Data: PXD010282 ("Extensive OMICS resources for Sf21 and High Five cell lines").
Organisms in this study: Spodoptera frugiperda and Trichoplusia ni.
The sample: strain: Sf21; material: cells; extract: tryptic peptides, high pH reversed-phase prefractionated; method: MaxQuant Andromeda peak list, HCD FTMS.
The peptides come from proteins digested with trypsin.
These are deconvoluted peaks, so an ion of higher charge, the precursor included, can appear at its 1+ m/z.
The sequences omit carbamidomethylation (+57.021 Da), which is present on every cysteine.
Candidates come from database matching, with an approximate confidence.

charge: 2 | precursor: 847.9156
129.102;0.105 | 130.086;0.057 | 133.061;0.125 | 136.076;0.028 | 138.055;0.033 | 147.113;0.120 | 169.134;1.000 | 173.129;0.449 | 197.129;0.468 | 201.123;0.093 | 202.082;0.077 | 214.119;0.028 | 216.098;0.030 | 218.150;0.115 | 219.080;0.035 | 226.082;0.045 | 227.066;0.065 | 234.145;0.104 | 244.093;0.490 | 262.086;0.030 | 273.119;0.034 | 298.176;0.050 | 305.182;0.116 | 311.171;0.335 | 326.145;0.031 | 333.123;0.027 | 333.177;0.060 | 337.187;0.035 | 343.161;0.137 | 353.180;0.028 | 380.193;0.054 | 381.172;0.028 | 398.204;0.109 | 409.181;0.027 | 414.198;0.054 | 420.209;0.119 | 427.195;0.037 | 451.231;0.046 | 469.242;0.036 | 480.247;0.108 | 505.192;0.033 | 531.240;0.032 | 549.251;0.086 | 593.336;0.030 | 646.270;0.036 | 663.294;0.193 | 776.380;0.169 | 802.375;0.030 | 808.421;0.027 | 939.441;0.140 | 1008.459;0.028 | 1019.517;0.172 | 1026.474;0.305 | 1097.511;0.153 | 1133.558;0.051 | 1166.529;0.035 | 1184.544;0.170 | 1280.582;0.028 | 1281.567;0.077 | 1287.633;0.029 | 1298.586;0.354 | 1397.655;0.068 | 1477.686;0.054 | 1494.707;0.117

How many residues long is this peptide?
It has 16 residues.

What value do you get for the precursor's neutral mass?
Take the m/z, subtract 1.00728, multiply what remains by 2, and you get 1693.817 Da.

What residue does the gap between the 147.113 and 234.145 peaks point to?
The gap amounts to 87.032; the matching residue is serine (S) at residue mass 87.032.

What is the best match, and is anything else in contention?
SIPVNSASYLNEDASK - 99%

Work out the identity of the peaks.
129.102 y(1)-H2O
130.086 y(1)-NH3
136.076 Y immonium
147.113 y(1)
169.134 int PV-CO
173.129 a(2)
197.129 int PV
201.123 b(2)
202.082 int NS
214.119 int VN
216.098 int NE-CO
226.082 int NE-H2O
234.145 y(2)
244.093 int NE
273.119 int NSA
298.176 b(3)
305.182 y(3)
311.171 int PVN
398.204 int PVNS
420.209 y(4)
469.242 int PVNSA
531.240 y(5)-H2O
549.251 y(5)
646.270 y(6)-NH3
663.294 y(6)
776.380 y(7)
939.441 y(8)
1008.459 y(9)-H2O
1026.474 y(9)
1097.511 y(10)
1166.529 y(11)-H2O
1184.544 y(11)
1280.582 y(12)-H2O
1281.567 y(12)-NH3
1298.586 y(12)
1397.655 y(13)
1477.686 y(14)-NH3
1494.707 y(14)

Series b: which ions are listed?
b2 and b3.

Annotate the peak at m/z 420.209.
The ion at m/z 420.209 is y(4), corresponding to the last 4 residues (DASK), charge 1+.

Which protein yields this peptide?
CCAAT/enhancer-binding protein zeta (LOC118276809, A0A9R0DFY7, Spodoptera frugiperda), residues 730 to 745; the same sequence is also encoded elsewhere (other genes: 1).

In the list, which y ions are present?
y1, y2, y3, y4, y5, y6, y7, y8, y9, y10, y11, y12, y13 and y14.